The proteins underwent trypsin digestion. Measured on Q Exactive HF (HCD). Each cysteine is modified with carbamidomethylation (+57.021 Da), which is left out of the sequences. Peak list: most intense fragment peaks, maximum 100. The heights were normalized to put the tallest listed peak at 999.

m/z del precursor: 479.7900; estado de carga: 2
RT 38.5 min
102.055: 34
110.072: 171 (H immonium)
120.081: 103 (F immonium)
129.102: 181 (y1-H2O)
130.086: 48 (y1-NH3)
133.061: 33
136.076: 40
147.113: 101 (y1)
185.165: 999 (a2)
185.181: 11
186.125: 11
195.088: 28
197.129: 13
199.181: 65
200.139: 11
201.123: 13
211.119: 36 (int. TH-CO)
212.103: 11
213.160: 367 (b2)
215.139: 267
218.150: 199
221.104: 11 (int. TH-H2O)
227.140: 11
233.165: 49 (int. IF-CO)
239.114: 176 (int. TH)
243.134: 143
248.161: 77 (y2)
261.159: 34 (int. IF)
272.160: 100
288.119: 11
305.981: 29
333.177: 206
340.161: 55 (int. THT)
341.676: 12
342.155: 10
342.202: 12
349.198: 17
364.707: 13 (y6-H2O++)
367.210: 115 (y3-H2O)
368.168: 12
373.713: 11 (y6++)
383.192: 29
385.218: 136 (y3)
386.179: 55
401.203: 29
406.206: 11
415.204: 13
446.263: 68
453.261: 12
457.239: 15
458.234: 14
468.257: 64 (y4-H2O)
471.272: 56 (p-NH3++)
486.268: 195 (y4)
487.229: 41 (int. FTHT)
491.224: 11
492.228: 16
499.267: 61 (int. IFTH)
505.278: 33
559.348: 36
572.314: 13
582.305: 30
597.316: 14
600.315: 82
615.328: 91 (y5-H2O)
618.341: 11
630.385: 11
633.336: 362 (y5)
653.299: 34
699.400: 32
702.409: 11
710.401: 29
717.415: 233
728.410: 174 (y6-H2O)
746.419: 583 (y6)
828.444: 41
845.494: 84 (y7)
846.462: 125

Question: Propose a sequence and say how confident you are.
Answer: LVIFTHTK (near certain)

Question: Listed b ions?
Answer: b2.